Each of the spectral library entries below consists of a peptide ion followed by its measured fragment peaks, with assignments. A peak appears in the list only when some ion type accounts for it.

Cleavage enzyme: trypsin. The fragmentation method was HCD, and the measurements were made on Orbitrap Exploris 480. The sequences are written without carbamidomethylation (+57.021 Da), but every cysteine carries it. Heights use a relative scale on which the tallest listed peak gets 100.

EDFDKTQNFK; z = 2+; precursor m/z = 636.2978
- 101.071[9] imm Q
- 102.055[17] a1
- 120.080[100] imm F
- 129.102[89] y1-H2O
- 130.086[23] y1-NH3
- 147.112[70] y1
- 217.082[23] a2
- 227.066[22] b2-H2O
- 244.129[11] int. DK
- 245.077[37] b2
- 294.181[14] y2
- 408.223[23] y3
- 514.268[28] y8(2+)
- 536.279[18] y4
- 571.779[16] y9(2+)
- 620.308[13] y5-NH3
- 627.289[69] precursor-H2O(2+)
- 765.424[42] y6
- 864.374[8] b7
- 880.452[42] y7
- 1027.516[23] y8
Conf.: 0.99

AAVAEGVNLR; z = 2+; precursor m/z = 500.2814
- 102.055[65] imm E
- 112.087[11] imm R-NH3
- 115.086[35] a2
- 143.081[45] b2
- 175.118[96] y1
- 242.149[100] b3
- 288.204[21] y2
- 313.187[12] b4
- 491.765[18] precursor-NH3(2+)
- 558.334[77] y5
- 687.377[89] y6
- 857.484[39] y8
Conf.: 0.99

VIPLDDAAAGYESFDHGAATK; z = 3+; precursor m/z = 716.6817
- 102.055[16] imm E
- 120.081[65] imm F
- 129.102[22] y1-H2O
- 130.086[10] y1-NH3
- 136.075[34] imm Y
- 147.113[23] y1
- 185.164[100] a2
- 213.159[35] b2
- 447.259[12] y5
- 584.314[18] y6
- 677.307[11] y13(2+)
- 699.336[16] y7
- 846.408[14] y8
- 863.372[24] y17(2+)
- 919.920[10] y18(2+)
- 933.440[24] y9
- 968.440[29] y19(2+)
- 1062.493[21] y10
- 1225.559[11] y11
- 1282.572[26] y12
- 1353.595[22] y13
Conf.: 0.99

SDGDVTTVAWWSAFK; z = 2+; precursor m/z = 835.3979
- 120.081[4] imm F
- 129.102[7] y1-H2O
- 130.086[3] y1-NH3
- 147.113[9] y1
- 159.093[3] imm W
- 173.055[3] int. DG
- 175.071[10] a2
- 201.122[5] int. VT
- 203.066[26] b2
- 242.076[2] b3-H2O
- 260.087[14] b3
- 272.123[6] int. GDV
- 272.160[2] int. TVA
- 288.082[11] int. DGD
- 294.181[11] y2
- 357.104[21] b4-H2O
- 365.218[9] y3
- 373.162[5] int. WW
- 375.114[69] b4
- 387.150[5] int. DGDV
- 444.202[2] int. AWW
- 446.187[24] a5
- 452.250[25] y4
- 456.167[10] b5-H2O
- 474.181[24] b5
- 547.233[3] a6
- 557.217[9] b6-H2O
- 575.228[8] b6
- 638.329[30] y5
- 658.266[8] b7-H2O
- 676.274[5] b7
- 757.335[6] b8-H2O
- 775.352[3] b8
- 824.408[32] y6
- 828.368[4] b9-H2O
- 846.389[2] b9
- 895.444[70] y7
- 994.512[36] y8
- 1014.456[2] b10-H2O
- 1095.562[50] y9
- 1178.590[4] y10-H2O
- 1179.577[2] y10-NH3
- 1196.609[100] y10
- 1295.682[16] y11
- 1467.731[5] y13
Conf.: 0.99